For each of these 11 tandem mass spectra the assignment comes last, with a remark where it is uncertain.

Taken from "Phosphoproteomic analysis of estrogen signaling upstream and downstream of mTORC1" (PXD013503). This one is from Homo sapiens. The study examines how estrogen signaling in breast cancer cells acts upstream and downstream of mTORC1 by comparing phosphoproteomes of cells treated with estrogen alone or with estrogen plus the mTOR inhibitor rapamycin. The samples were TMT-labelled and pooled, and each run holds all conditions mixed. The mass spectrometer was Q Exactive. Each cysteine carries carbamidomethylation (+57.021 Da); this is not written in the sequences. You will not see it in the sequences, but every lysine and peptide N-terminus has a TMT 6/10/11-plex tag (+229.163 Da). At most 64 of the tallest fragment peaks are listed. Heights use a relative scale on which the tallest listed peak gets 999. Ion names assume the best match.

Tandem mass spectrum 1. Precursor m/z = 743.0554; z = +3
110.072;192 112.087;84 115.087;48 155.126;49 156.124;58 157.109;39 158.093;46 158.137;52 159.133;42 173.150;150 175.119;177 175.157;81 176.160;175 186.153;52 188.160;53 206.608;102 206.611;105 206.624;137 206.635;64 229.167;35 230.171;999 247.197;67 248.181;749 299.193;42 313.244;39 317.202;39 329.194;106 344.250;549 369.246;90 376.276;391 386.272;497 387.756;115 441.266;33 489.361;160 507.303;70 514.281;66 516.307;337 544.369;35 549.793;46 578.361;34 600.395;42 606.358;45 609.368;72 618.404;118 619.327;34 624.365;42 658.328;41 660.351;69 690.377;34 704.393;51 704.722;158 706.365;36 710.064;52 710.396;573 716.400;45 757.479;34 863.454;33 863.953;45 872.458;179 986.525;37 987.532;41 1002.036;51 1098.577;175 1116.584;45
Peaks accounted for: imm. R-NH3 = 112.087, cleaved tag = 230.171, y1 = 376.276, b1 = 386.272, y4²⁺ = 387.756, y2 = 489.361, y6-H2O²⁺ = 507.303, y6²⁺ = 516.307, b9-H3PO4²⁺ = 549.793, y3-H2O = 600.395, b4-H3PO4 = 609.368, y3 = 618.404, precursor-H3PO4³⁺ = 710.396, y4-NH3 = 757.479, y14-H3PO4²⁺ = 872.458, b9-H3PO4 = 1098.577
Proposed peptide: RPGS[Phospho]VSSTDQERELK
Assignment confidence: low
Not ruled out: RPGSVSS[Phospho]TDQERELK (very low); RPGSVS[Phospho]STDQERELK (very low); RPGSVSST[Phospho]DQERELK (very low)
Protein's organism: Homo sapiens

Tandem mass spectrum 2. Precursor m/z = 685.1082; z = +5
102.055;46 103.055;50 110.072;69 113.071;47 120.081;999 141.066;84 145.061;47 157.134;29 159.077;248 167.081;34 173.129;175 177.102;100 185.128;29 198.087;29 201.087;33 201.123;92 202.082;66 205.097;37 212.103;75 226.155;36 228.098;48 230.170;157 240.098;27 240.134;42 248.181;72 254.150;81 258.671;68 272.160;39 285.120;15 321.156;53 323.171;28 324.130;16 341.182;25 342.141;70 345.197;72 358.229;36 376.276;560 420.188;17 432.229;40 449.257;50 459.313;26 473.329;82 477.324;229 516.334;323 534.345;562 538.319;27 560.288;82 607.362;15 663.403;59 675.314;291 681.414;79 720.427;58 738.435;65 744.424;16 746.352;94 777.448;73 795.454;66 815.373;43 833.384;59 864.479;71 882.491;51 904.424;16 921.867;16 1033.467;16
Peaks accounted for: -
Proposed peptide: unknown

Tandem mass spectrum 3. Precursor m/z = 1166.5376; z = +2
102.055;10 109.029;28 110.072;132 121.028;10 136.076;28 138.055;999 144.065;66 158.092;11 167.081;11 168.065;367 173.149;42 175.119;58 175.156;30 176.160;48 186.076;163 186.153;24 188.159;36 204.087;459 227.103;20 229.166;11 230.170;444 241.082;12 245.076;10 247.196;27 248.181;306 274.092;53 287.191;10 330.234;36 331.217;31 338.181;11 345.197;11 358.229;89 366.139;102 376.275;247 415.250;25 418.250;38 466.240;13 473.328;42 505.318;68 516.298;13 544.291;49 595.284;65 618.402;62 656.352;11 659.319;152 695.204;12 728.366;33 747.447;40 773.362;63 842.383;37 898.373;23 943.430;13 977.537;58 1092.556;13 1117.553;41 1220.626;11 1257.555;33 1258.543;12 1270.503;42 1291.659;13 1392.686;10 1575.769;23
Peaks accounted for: imm. E = 102.055, cleaved tag = 230.170, a1 = 330.234, b1 = 358.229, y1 = 376.275, b2 = 415.250, y2 = 505.318, a3 = 516.298, b3 = 544.291, y3 = 618.402, b4 = 659.319, y4 = 747.447, b5 = 773.362, b6-H3PO4 = 842.383, b7-H3PO4 = 943.430, y6 = 977.537, y7 = 1092.556, precursor-H3PO4²⁺ = 1117.553, y8 = 1220.626, b10-H3PO4 = 1257.555, b10-H3PO4+i = 1258.543, y9 = 1291.659, y12-H3PO4 = 1575.769
Proposed peptide: QGEDNS[Phospho]TAQDTEELEK
Assignment confidence: fairly high
Not ruled out: QGEDNST[Phospho]AQDTEELEK (very low)
Intensity explained: 31%
Bonds covered: 13 of 15
Protein's organism: Homo sapiens
Residues whose order the peaks leave open: S6-T7, T11-E12

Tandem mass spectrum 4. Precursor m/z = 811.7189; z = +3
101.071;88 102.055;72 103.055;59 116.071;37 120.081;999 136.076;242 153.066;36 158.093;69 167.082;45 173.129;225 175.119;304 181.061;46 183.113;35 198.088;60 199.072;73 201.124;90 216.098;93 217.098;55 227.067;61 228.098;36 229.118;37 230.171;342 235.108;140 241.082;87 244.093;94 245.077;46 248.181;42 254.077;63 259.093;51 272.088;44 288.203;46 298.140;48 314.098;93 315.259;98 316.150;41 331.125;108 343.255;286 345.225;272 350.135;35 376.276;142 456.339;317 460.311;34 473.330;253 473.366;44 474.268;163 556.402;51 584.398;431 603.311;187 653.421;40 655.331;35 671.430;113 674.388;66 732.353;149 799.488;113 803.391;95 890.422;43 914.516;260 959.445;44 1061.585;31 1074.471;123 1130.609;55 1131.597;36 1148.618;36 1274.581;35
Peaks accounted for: imm. Q = 101.071, imm. E = 102.055, imm. F = 120.081, y1-NH3 = 158.093, internal SL-CO = 173.129, y1 = 175.119, internal SL-H2O = 183.113, internal QS-H2O = 198.088, internal SL = 201.124, internal QS = 216.098, internal FS-H2O = 217.098, internal LD = 229.118, cleaved tag = 230.171, internal FS = 235.108, internal EE-H2O = 241.082, internal QD = 244.093, internal EE = 259.093, y2 = 288.203, internal SLD-H2O = 298.140, a1 = 315.259, internal SLD = 316.150, internal SQD = 331.125, b1 = 343.255, y3 = 345.225, internal DFS = 350.135, b2 = 456.339, y4 = 474.268, a3 = 556.402, b3 = 584.398, y5 = 603.311, b4-H2O = 653.421, b4 = 671.430, y6 = 732.353, b5 = 799.488, y7 = 803.391, y8 = 890.422, b6 = 914.516, y9-H3PO4 = 959.445, b7 = 1061.585, y10-H3PO4 = 1074.471, b8-H2O = 1130.609, b8-NH3 = 1131.597, b8 = 1148.618, y12-H3PO4 = 1274.581
Proposed peptide: ILQSQDFSLDS[Phospho]SAEEEGLR
Assignment confidence: fairly high
Not ruled out: none found
Intensity explained: 80%
Bonds covered: 16 of 18
Protein's organism: Homo sapiens
Residues whose order the peaks leave open: L9-S11

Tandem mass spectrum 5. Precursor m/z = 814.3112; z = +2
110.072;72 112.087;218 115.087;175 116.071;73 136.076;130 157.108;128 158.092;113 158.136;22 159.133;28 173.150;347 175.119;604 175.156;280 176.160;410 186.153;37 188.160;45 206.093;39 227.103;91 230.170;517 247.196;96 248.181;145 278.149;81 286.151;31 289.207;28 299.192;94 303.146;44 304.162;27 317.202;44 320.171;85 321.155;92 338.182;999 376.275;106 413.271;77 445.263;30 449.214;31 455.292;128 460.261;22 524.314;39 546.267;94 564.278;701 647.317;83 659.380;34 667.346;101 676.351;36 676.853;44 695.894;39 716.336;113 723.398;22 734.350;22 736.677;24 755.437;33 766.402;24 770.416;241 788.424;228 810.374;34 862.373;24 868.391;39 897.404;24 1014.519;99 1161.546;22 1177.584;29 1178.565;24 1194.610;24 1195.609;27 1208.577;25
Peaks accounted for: imm. R-NH3 = 112.087, imm. Y = 136.076, y1-H2O = 157.108, y1-NH3 = 158.092, y1 = 175.119, cleaved tag = 230.170, y2-H2O = 320.171, y2-NH3 = 321.155, y2 = 338.182, y3-H2O = 449.214, b2-H3PO4 = 455.292, y4-H2O = 546.267, y4 = 564.278, y5-H3PO4 = 647.317, y6-H3PO4 = 810.374
Proposed peptide: S[Phospho]RS[Phospho]YT[Phospho]PEYR
Assignment confidence: fairly high
Not ruled out: SRS[Phospho]Y[Phospho]T[Phospho]PEYR (very low)
Intensity explained: 51%
Bonds covered: 3 of 8
Protein's organism: Homo sapiens
Residues whose order the peaks leave open: S1-T5, P6-E7

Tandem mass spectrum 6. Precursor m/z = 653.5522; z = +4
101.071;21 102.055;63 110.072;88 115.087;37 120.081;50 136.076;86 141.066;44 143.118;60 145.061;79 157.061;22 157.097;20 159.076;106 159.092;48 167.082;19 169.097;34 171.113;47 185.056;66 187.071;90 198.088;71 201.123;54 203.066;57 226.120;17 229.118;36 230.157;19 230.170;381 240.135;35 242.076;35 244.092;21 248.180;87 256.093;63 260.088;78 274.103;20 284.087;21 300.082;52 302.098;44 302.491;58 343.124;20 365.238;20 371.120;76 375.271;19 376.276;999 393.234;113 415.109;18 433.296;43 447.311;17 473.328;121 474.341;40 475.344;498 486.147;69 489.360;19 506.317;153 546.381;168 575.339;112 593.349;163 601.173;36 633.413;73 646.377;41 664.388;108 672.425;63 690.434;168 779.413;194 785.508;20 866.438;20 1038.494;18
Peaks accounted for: -
Proposed peptide: not identified

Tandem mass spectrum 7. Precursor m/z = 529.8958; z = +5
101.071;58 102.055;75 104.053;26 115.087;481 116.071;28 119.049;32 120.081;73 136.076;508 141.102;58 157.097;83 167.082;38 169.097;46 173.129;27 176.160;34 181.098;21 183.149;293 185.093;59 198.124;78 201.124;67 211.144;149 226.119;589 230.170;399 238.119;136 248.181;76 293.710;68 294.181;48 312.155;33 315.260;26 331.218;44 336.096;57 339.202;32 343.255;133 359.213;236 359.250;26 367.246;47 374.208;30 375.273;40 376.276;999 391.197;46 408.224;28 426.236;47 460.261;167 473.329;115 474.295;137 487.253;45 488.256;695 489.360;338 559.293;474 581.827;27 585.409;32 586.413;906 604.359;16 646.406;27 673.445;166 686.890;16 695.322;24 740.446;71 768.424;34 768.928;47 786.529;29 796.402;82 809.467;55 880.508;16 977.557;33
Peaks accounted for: -
Proposed peptide: unknown

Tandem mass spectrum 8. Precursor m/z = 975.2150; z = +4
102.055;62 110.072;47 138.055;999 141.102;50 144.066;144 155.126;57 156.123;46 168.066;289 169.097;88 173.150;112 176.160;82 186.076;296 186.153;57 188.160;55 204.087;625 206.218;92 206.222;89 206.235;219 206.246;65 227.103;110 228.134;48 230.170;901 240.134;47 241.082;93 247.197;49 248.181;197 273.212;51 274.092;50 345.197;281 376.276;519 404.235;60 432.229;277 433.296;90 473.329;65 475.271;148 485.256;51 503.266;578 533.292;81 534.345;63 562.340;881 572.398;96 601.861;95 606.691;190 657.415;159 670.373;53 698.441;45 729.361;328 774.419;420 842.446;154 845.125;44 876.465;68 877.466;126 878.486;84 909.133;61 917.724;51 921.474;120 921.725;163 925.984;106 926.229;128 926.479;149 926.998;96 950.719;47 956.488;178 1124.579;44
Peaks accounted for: -
Proposed peptide: unidentified

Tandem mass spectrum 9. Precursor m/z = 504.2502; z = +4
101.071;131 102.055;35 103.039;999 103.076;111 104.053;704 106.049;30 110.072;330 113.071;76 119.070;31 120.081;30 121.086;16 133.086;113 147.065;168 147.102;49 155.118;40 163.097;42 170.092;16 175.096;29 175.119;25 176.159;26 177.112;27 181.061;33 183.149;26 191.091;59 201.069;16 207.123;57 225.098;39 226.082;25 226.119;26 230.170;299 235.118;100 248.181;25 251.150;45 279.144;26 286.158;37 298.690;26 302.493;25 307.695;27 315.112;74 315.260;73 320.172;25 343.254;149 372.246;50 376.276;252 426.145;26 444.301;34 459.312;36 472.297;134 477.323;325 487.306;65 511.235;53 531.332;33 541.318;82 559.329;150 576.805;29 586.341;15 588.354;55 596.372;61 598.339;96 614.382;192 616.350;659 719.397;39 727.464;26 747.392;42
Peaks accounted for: imm. Q = 101.071, imm. E = 102.055, imm. M = 104.053, imm. H = 110.072, cleaved tag = 230.170, internal IH = 251.150, y3-H2O²⁺ = 298.690, y3²⁺ = 307.695, a1 = 315.260, b1 = 343.254, y1 = 376.276, a2 = 444.301, y2-H2O = 459.312, b2 = 472.297, y2 = 477.323, a3 = 531.332, b3-H2O = 541.318, b3 = 559.329, a4 = 588.354, y3-H2O = 596.372, b4-H2O = 598.339, y3 = 614.382, b4 = 616.350, a5 = 719.397, y4 = 727.464, b5 = 747.392
Proposed peptide: LESGMQNMS[Phospho]IHTK
Assignment confidence: high
Not ruled out: none found
Intensity explained: 60%
Bonds covered: 9 of 12
Protein's organism: Homo sapiens
Residues whose order the peaks leave open: Q6-S9

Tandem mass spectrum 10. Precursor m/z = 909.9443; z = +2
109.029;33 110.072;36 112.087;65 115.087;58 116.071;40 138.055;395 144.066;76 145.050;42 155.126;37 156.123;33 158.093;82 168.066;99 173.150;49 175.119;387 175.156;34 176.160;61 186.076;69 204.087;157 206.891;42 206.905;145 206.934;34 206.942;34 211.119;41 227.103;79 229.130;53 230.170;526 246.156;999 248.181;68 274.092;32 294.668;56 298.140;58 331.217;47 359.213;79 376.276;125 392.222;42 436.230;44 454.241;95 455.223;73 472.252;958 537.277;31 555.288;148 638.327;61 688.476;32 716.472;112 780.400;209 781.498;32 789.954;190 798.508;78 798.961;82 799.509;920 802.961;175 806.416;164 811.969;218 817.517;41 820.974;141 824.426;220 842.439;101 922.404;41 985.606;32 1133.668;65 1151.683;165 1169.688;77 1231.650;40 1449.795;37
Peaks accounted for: imm. R-NH3 = 112.087, y1-NH3 = 158.093, y1 = 175.119, internal PE = 227.103, y2-NH3 = 229.130, cleaved tag = 230.170, y2 = 246.156, internal PEA = 298.140, a1 = 331.217, b1 = 359.213, y4-H2O = 454.241, y4-NH3 = 455.223, y4 = 472.252, y5-H3PO4 = 555.288, a2 = 688.476, b2 = 716.472, b3-H3PO4 = 799.509, y8-H3PO4 = 824.426, y8 = 922.404
Proposed peptide: EKT[Phospho]PATT[Phospho]PEAR
Assignment confidence: fairly high
Not ruled out: none found
Intensity explained: 57%
Bonds covered: 6 of 10
Protein's organism: Homo sapiens
Residues whose order the peaks leave open: P4-T7, P8-E9

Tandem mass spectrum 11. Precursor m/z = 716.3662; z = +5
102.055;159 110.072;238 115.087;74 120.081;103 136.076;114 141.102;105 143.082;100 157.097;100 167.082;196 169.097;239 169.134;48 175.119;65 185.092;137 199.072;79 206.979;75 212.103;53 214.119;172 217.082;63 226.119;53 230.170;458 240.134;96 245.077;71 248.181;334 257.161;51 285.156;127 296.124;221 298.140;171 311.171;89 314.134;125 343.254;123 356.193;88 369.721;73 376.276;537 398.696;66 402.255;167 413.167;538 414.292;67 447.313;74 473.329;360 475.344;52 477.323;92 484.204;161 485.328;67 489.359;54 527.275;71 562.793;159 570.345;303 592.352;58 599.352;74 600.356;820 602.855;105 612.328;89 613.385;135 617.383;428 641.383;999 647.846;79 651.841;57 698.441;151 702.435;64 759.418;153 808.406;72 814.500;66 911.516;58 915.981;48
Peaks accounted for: -
Proposed peptide: unknown